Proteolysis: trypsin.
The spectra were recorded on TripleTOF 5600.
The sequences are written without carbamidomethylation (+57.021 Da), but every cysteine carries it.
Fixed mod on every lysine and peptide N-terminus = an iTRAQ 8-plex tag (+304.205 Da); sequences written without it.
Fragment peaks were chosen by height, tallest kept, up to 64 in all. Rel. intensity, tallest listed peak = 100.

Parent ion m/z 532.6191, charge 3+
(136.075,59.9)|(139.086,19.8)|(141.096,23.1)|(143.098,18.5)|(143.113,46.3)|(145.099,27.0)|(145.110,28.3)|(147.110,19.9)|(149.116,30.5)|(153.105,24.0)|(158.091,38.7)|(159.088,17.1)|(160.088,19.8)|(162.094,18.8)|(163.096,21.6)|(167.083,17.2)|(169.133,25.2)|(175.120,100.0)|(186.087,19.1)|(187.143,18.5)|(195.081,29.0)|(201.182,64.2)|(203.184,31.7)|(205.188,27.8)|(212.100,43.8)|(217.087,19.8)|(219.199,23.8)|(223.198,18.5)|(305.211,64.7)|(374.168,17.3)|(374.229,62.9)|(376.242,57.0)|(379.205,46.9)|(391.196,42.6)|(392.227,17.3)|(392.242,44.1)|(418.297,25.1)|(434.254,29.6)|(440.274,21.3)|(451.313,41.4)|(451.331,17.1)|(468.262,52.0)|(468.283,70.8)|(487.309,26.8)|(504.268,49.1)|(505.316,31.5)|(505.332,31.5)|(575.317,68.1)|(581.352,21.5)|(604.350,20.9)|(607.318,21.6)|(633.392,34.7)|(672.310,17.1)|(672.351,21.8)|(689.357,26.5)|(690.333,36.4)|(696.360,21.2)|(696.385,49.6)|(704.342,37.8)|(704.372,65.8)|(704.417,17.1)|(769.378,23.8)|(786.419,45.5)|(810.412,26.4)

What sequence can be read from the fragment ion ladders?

With m/z 532.6191 and charge 3+, the precursor has a neutral mass of 1594.835 Da.

From a start of water plus a proton (19.018), the y ions read from the C-terminal end:
y1 175.120: +156.102 = R
y3 391.196: +216.076 = a gap that could be D + T, or E + S
y4 504.268: +113.072 = L/I
y5 575.317: +71.049 = A
y6 689.357: +114.040 = N
y7 786.419: +97.062 = P
MH+ minus the last y ion: 809.42 = a gap of unknown composition

b ions in order from the N-terminus, measured from a proton (1.007):
b1 468.283: +467.276 = Y with the terminal +304.21
b2 581.352: +113.069 = L/I
b3 696.385: +115.033 = D

The complement of y 786.419 lies 114.05 from b 696.385: N

Result: YLDNPNAL[216.076 Da]R, incomplete where a mass is shown. Any L could be I.

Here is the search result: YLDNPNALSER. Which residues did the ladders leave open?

Gap 216.076 -> SE (216.075)
Peptide mass: 1594.826 Da (calculated).

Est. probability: 99%
Explained peaks: 175.120 = y1 | 391.196 = y3 | 504.268 = y4 | 575.317 = y5 | 689.357 = y6 | 786.419 = y7 | 468.283 = b1 | 581.352 = b2 | 696.385 = b3 | 158.091 = y1-NH3 | 374.168 = y3-NH3 | 769.378 = y7-NH3 | 440.274 = a1 | 136.075 = Imm-Y | 305.211 = intact tag